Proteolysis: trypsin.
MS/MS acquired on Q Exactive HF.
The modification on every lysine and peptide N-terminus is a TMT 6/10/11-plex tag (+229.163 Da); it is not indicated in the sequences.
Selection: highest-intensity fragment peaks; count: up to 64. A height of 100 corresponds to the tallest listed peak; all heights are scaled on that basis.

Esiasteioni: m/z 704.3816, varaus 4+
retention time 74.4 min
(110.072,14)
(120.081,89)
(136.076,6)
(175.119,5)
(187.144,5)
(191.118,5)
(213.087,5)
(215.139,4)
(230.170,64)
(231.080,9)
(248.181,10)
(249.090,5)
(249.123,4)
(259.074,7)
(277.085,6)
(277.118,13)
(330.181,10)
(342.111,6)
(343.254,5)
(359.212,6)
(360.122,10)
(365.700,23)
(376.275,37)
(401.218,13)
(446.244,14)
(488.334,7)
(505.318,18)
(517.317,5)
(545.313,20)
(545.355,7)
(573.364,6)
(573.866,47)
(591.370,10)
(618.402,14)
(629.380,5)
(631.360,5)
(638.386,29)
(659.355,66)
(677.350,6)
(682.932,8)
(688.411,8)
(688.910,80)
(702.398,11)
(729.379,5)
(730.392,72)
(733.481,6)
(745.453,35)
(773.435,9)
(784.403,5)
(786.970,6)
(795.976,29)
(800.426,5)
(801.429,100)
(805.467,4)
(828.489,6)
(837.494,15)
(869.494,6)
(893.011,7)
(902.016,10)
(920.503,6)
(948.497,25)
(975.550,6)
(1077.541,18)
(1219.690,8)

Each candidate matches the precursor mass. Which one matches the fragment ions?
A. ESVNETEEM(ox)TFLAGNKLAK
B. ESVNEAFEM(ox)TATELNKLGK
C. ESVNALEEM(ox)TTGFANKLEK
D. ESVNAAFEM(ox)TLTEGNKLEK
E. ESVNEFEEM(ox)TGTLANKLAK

The answer is D.

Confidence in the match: confident
Fragment matches: b6 801.43, Imm-F 120.08, y8^2 688.91, b5 730.39, b4 659.36, intact tag 230.17, y6^2 573.87, y1 376.28, y9^2 745.45, y10^2 795.98, y7^2 638.39, b7 948.50, b3 545.31, b8 1077.54, y2 505.32, y11-64^2 837.49, y3 618.40, b2 446.24, internal FE 277.12, a5 702.40, a6 773.44, internal M(ox)T-18 231.08, y5^2 545.36, y4^2 488.33, internal EM(ox)-18 259.07, b1 359.21, a7 920.50, internal EM(ox) 277.09, y10-18^2 786.97, y11^2 869.49, internal TL-28 187.14, a3 517.32, y7-18^2 629.38, internal M(ox)T 249.09, b6-17 784.40, a4 631.36, internal TL 215.14, internal FE-28 249.12